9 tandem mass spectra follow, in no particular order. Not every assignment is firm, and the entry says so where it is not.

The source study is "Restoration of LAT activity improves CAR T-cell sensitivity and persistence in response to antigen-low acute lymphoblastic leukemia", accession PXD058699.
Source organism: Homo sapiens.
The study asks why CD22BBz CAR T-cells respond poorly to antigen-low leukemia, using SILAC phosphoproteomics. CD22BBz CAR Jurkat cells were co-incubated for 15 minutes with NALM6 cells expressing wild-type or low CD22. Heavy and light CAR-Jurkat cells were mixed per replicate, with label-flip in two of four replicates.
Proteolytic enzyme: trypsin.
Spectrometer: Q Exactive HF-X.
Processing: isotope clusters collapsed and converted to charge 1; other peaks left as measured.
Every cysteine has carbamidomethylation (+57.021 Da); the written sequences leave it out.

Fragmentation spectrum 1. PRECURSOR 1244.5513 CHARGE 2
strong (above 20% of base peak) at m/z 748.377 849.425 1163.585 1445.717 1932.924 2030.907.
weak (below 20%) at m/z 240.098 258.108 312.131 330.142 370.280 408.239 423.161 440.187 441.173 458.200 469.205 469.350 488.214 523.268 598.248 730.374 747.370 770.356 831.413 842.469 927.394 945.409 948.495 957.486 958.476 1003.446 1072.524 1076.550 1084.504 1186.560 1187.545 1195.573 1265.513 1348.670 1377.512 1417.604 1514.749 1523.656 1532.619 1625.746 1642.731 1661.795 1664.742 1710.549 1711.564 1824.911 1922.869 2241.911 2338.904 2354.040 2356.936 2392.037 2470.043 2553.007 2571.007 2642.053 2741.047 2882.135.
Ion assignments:
408.239 y3
523.268 y4
748.377 y6
849.425 y7
948.495 y8
1076.550 y9
1163.585 y10
1348.670 y12
1445.717 y13
2030.907 y18
330.142 b4
458.200 b5
730.374 y6-H2O
831.413 y7-H2O
1514.749 y14-H3PO4
1661.795 y15-H3PO4
1932.924 y18-H3PO4
312.131 b4-H2O
440.187 b5-H2O
441.173 b5-NH3
945.409 b10-H3PO4
1195.573 p-H3PO4^2+
240.098 int(QE-H2O)
258.108 int(QE)
469.205 int(PQDQ)
598.248 int(PQDQE)
Sequence: QGGSQPSSFS(+79.97)PGQSQVTPQDQEK(+4.03) - good, 85%; QGGSQPSS(+79.97)FSPGQSQVTPQDQEK(+4.03) - speculative, 10%
Localization is not certain.

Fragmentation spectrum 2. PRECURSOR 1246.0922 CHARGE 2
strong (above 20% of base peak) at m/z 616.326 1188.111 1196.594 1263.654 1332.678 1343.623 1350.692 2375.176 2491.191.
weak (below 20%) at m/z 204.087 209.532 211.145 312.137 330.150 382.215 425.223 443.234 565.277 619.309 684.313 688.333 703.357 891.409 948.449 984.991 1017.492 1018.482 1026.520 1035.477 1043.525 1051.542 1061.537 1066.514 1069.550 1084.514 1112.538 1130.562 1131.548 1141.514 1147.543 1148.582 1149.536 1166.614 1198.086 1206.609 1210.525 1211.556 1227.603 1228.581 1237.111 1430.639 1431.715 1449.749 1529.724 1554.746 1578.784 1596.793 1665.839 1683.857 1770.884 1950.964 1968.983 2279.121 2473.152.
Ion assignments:
382.215 y3
616.326 y5
703.357 y6
1069.550 y10
1166.614 y11
1263.654 y12
1350.692 y13
1449.749 y14
1596.793 y15
1683.857 y16
1770.884 y17
1968.983 y19
984.991 y19^2+
211.145 b2
1141.514 b10
1051.542 y10-H2O
1148.582 y11-H2O
1332.678 y13-H2O
1578.784 y15-H2O
1665.839 y16-H2O
1950.964 y19-H2O
1026.520 y20-H3PO4^2+
1066.514 y20-H2O^2+
425.223 b4-H3PO4
1043.525 b10-H3PO4
1130.562 b11-H3PO4
1210.525 b11-H2O
1227.603 b12-H3PO4
1237.111 p-H2O^2+
2491.191 p
619.309 int(PTSSFV)
Sequence: IPMT(+79.97)PTSSFVSPPPPTASPHSNR(+6.02) - good, 90%

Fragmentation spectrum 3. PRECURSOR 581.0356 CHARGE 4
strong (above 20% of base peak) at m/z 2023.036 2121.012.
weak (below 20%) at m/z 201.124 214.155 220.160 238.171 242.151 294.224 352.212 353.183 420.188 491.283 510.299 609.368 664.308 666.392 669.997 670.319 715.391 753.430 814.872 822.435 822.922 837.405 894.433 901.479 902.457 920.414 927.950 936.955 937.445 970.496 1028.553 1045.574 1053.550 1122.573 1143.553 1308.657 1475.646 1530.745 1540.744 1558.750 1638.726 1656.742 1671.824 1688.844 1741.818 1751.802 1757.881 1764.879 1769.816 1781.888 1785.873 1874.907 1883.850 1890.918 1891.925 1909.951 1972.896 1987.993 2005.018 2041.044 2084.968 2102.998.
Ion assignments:
238.171 y2
352.212 y3
715.391 y6
901.479 y7
2121.012 y16
201.124 b2
220.160 y2-H2O
970.496 y8-H3PO4
664.308 y10-H2O^2+
1781.888 y14-H3PO4
1909.951 y15-H3PO4
2023.036 y16-H3PO4
2102.998 y16-H2O
920.414 b14-NH3^2+
214.155 int(LQ-CO)
242.151 int(LQ)
Sequence: SILQEENR(+6.02)R(+6.02)DS(+79.97)WSYINSK(+4.03) - fair, 80%; anything else - speculative, 20%

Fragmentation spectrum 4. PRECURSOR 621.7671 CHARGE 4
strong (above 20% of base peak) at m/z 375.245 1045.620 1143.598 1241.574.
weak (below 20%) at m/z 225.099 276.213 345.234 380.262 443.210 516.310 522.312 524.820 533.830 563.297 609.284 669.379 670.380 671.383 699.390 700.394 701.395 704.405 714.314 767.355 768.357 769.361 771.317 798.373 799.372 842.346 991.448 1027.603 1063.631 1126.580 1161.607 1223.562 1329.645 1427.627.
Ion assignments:
1427.627 y12
714.314 y12^2+
225.099 b2
771.317 b7
842.346 b8
767.355 y7-H3PO4
991.448 y9-H3PO4
1329.645 y12-H3PO4
Sequence: SHCLSEGATNPQISHSNS(+79.97)MQGR(+6.02) - tentative, 50%; SHCLSEGATNPQISHS(+79.97)NSMQGR(+6.02) - speculative, 30%; SHCLSEGATNPQIS(+79.97)HSNSMQGR(+6.02) - speculative, 10%
Localization is not certain.

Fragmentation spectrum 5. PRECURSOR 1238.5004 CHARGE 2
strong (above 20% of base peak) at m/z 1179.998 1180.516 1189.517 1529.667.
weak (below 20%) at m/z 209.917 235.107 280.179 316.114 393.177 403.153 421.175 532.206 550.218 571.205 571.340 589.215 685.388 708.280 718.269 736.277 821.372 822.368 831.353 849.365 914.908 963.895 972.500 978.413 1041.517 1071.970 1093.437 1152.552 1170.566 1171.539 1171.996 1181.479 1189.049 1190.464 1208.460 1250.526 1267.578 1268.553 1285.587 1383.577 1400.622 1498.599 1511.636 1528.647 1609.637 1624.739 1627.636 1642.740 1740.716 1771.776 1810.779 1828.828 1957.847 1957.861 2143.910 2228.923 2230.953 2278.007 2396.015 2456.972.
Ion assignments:
280.179 y2
571.340 y4
685.388 y5
972.500 y8
1268.553 y10
1383.577 y11
1498.599 y12
1627.636 y13
1740.716 y14
963.895 y16^2+
235.107 b2
421.175 b4
550.218 b5
736.277 b7
849.365 b8
978.413 b9
1093.437 b10
1208.460 b11
1041.517 y9-H3PO4
1170.566 y10-H3PO4
1250.526 y10-H2O
1285.587 y11-H3PO4
1400.622 y12-H3PO4
1529.667 y13-H3PO4
1609.637 y13-H2O
1642.740 y14-H3PO4
1771.776 y15-H3PO4
1828.828 y16-H3PO4
914.908 y16-H3PO4^2+
1957.847 y17-H3PO4
2143.910 y19-H3PO4
2230.953 y20-H3PO4
403.153 b4-H2O
532.206 b5-H2O
589.215 b6-H2O
718.269 b7-H2O
831.353 b8-H2O
1190.464 b11-H2O
393.177 a4
708.280 a7
821.372 a8
1189.517 p-H3PO4^2+
316.114 int(GEE)
Sequence: FSGEEGEIEDDES(+79.97)GTENR(+6.02)EEK(+4.03) - firm, 98%

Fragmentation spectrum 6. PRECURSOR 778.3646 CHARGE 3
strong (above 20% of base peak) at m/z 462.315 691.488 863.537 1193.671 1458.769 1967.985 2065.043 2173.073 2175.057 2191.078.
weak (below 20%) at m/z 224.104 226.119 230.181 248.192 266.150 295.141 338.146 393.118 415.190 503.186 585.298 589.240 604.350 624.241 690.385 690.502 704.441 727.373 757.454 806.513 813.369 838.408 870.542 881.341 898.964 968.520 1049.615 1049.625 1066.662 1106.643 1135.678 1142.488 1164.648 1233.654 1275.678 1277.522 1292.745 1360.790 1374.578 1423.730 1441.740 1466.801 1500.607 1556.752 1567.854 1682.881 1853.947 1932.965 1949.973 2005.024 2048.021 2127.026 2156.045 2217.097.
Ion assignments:
462.315 y4
691.488 y6
806.513 y7
863.537 y8
1049.615 y9
1106.643 y10
1193.671 y11
1292.745 y12
690.385 y13^2+
1466.801 y14
1567.854 y15
1682.881 y16
898.964 y17^2+
1853.947 y18
1967.985 y19
2065.043 y20
1949.973 y19-H2O
2048.021 y20-NH3
230.181 int(PK(+4.03))
Sequence: TS(+79.97)PNGNDTSSVSGWGDPK(+4.03)PALR(+6.02) - good, 90%; T(+79.97)SPNGNDTSSVSGWGDPK(+4.03)PALR(+6.02) - speculative, 10%
Localization is not certain.

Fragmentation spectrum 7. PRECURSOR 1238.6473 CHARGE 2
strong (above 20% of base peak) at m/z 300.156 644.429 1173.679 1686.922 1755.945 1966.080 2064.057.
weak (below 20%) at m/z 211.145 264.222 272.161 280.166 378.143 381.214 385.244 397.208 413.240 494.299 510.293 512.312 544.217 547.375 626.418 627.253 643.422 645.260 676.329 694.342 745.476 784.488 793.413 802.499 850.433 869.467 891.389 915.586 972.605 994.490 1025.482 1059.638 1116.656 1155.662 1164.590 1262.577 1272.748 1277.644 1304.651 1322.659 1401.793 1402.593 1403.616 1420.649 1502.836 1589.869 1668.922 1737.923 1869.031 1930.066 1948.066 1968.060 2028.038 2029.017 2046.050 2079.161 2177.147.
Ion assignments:
264.222 y2
547.375 y5
644.429 y6
745.476 y7
802.499 y8
915.586 y9
972.605 y10
1059.638 y11
1116.656 y12
1173.679 y13
1272.748 y14
1401.793 y15
1502.836 y16
1589.869 y17
1686.922 y18
2064.057 y21
2177.147 y22
300.156 b3
413.240 b4
510.293 b5
626.418 y6-H2O
784.488 y8-H2O
1155.662 y13-H2O
1668.922 y18-H2O
1755.945 y19-H3PO4
1869.031 y20-H3PO4
1966.080 y21-H3PO4
2046.050 y21-H2O
2079.161 y22-H3PO4
272.161 a3
385.244 a4
211.145 int(IP)
378.143 int(PIS(+79.97))
381.214 int(PPSV)
494.299 int(PPSVL)
Sequence: GELIPIS(+79.97)PSTEVGGSGIGTPPSVLK(+4.03) - firm, 99%

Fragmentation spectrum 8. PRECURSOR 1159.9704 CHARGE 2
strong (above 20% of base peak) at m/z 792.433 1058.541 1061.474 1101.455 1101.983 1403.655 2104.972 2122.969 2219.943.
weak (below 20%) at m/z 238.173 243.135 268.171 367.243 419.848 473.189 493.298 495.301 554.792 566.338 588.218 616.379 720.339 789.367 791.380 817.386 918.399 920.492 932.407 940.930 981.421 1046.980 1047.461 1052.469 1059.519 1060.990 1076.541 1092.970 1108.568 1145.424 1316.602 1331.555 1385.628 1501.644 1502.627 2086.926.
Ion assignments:
268.171 y2
367.243 y3
495.301 y5
566.338 y6
792.433 y8
920.492 y9
243.135 b2
473.189 b4
588.218 b5
720.339 b6
1145.424 b9
1076.541 y11-H3PO4
1501.644 y14-H3PO4
817.386 y15-H3PO4^2+
932.407 y17-H3PO4^2+
789.367 b7-H3PO4
918.399 b8-H3PO4
Sequence: LEDDDK(+4.03)S(+79.97)EESS(+79.97)QPEAGAVSR(+6.02) - fair, 70%; LEDDDK(+4.03)S(+79.97)EES(+79.97)SQPEAGAVSR(+6.02) - speculative, 30%
Localization is not certain.

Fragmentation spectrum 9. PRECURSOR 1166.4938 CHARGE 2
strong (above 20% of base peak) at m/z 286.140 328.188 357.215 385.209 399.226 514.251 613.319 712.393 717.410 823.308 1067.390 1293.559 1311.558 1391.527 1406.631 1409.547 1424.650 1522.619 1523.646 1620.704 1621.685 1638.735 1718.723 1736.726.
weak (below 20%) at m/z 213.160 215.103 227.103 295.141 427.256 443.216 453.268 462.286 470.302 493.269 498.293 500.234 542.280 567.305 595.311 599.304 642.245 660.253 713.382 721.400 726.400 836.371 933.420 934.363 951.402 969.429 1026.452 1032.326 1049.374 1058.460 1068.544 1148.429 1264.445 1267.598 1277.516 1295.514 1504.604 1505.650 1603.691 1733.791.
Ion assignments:
1264.445 y10
286.140 b3
385.209 b4
498.293 b5
613.319 b6
712.393 b7
1068.544 b10
660.253 y6-H3PO4
823.308 y7-H3PO4
1032.326 y8-H2O
1067.390 y9-H3PO4
1295.514 y11-H3PO4
1409.547 y12-H3PO4
1522.619 y13-H3PO4
1621.685 y14-H3PO4
1736.726 y15-H3PO4
595.311 b6-H2O
357.215 a4
470.302 a5
328.188 int(DVL)
399.226 int(ADVL)
427.256 int(VLDV)
443.216 int(DVLD)
Sequence: VADVLDVLNEVDEYS(+79.97)GSS(+79.97)EK(+4.03) - tentative, 40%; VADVLDVLNEVDEYSGS(+79.97)S(+79.97)EK(+4.03) - speculative, 30%; VADVLDVLNEVDEYS(+79.97)GS(+79.97)SEK(+4.03) - speculative, 25%
Localization is not certain.